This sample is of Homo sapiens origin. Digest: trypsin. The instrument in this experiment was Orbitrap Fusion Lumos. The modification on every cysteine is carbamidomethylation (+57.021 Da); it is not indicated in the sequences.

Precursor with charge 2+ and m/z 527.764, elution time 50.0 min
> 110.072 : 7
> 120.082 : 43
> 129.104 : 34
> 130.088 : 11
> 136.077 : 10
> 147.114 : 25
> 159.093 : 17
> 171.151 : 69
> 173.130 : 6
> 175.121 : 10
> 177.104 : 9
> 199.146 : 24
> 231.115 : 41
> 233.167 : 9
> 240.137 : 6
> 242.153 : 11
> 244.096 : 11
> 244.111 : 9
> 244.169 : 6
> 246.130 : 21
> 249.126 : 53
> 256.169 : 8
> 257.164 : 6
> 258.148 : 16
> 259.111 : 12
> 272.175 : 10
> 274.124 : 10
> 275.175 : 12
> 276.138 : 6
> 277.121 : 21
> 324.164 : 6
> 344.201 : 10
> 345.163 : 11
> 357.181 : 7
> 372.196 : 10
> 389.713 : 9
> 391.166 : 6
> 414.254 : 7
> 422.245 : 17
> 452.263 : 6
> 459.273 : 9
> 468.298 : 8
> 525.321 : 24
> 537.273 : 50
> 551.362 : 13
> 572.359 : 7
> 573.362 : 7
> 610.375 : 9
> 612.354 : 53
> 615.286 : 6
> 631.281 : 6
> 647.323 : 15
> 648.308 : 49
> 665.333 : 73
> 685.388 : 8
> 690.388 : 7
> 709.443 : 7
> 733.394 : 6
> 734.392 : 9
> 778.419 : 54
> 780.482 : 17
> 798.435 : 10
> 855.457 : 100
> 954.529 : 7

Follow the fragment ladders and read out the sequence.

The 2+ precursor at m/z 527.764 corresponds to a neutral mass of 1053.513 Da.

We read the y series from the C-terminus, starting from water plus a proton (19.018):
y1 147.114: +128.096 = K
y2 275.175: +128.061 = Q
y3 422.245: +147.070 = F
y4 537.273: +115.028 = D
y5 665.333: +128.060 = Q
y6 778.419: +113.086 = L/I
End of the y ladder to MH+: 276.10 = perhaps E + F (order unknown)

What the steps support is [276.10 Da]LQDFQK; they leave the rest open. Leu and Ile weigh the same, so both are written L.

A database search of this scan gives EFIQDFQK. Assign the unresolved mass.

276.10: EF, 276.111 by calculation
Calculated mass 1053.513 Da; observed 1053.513 Da.

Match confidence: 99%
Assignments: 147.11 [y1], 275.18 [y2], 422.25 [y3], 537.27 [y4], 665.33 [y5], 778.42 [y6], 389.71 [y6++], 277.12 [b2], 129.10 [y1-H2O], 130.09 [y1-NH3], 257.16 [y2-H2O], 258.15 [y2-NH3], 647.32 [y5-H2O], 648.31 [y5-NH3], 324.16 [y5-H2O++], 259.11 [b2-H2O], 372.20 [b3-H2O], 615.29 [b5-H2O], 249.13 [a2], 242.15 [internal IQ], 244.10 [internal QD], 276.14 [internal FQ], 357.18 [internal IQD], 391.17 [internal QDF], 120.08 [immonium F]